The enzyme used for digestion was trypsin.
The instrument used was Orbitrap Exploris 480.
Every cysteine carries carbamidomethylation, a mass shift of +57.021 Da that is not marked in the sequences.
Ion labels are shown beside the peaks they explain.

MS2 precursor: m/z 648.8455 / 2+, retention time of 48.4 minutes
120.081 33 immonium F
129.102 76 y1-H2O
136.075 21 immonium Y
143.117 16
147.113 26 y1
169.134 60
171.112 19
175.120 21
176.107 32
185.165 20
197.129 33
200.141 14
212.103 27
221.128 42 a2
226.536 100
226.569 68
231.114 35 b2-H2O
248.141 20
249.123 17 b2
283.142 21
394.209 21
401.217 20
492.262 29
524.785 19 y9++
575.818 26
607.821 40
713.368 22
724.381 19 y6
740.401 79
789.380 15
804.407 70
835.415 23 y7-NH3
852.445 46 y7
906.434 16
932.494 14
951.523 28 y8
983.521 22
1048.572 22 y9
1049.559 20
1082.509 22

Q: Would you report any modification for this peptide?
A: No, nothing to report.

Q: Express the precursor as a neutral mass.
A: In daltons, 1295.676, from (m/z − 1.00728) × 2.

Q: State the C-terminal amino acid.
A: Lysine [K].

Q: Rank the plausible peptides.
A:
- FTPVQTEYAIK - 99%

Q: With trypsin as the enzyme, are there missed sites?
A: No missed cleavages.

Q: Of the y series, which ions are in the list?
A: y1, y6, y7, y8 and y9.